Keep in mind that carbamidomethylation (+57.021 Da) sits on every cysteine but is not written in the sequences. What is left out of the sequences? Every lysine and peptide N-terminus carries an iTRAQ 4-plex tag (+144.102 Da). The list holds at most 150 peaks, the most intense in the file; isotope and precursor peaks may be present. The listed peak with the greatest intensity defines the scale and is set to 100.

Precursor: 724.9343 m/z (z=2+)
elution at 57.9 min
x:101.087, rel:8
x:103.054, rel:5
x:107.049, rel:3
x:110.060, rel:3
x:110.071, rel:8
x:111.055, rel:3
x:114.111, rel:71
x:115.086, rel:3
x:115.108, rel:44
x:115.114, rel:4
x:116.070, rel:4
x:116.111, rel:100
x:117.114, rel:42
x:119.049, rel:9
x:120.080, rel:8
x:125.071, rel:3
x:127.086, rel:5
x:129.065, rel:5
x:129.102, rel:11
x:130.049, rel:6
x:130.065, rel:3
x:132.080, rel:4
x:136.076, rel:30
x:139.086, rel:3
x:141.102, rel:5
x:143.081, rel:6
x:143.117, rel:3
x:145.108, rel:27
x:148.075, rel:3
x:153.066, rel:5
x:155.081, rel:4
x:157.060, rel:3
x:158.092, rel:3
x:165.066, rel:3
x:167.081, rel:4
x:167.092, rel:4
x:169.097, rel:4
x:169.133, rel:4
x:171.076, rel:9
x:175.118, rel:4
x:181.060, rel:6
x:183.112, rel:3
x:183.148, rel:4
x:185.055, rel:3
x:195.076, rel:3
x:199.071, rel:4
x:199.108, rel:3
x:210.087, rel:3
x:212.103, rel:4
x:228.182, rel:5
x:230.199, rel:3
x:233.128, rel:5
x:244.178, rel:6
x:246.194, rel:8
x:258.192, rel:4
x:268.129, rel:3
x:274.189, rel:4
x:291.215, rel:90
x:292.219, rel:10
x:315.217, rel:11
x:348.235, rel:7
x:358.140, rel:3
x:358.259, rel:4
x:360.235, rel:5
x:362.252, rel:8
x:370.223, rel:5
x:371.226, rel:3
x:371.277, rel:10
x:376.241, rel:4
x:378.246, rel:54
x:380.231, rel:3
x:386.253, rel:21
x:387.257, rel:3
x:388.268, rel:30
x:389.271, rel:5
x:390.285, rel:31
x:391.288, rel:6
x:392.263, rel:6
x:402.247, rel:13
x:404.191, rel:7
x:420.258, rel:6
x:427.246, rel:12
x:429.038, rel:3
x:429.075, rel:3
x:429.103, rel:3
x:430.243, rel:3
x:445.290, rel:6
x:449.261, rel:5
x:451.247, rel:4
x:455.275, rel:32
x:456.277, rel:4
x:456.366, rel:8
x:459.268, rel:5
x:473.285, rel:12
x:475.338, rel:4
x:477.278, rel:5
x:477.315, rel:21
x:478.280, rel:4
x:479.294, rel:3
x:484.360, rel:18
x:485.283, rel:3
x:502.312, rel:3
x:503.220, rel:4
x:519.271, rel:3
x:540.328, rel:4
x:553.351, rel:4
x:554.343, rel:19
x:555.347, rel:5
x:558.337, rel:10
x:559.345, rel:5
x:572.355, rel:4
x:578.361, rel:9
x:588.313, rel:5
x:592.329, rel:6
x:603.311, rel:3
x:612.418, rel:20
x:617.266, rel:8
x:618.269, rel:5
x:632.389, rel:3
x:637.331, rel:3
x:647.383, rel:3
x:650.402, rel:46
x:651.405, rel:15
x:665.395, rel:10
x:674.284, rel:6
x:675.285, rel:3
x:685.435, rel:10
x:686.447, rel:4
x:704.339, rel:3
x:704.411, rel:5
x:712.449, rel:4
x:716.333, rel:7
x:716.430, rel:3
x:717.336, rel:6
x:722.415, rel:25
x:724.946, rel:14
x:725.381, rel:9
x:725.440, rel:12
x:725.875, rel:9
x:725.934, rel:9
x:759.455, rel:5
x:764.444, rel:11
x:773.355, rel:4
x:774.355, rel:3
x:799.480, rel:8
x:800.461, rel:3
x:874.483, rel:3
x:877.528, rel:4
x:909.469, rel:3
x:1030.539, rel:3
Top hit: VAASVLNPYVK
Confidence in the match: confident, 99%
Matched intensity: 49%
Organism: Homo sapiens
Neutral mass: 1447.854 Da
Order not shown by the fragments: none
Peak identities: 116.11: reporter, 291.22: y1, 114.11: reporter, 650.40: y4, 115.11: reporter, 117.11: reporter, 455.28: b4-H2O, 390.29: y2, 136.08: immonium Y, 145.11: intact tag, 386.25: b3, 554.34: b5-H2O, 651.41: y4 13C, 724.95: parent(2+), 473.29: b4, 315.22: b2, 764.44: y5, 292.22: y1 13C, 685.44: b6, 799.48: b7, 391.29: y2 13C, 244.18: b1, 445.29: a4, 555.35: b5-H2O 13C, 456.28: b4-H2O 13C, 877.53: y6, 572.36: b5, 553.35: y3, 358.26: a3, 115.11: reporter, 274.19: y1-NH3, 716.43: parent-NH3(2+), 387.26: b3 13C, 632.39: y4-H2O

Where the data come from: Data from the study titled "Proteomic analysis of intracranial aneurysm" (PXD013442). Material from Homo sapiens was analysed. The sample: material: brain vessel tissue; groups in itraq mix: control and three intracranial aneurysm subgroups (pooled). Proteins were digested with trypsin. Spectra were recorded on LTQ Orbitrap using HCD fragmentation.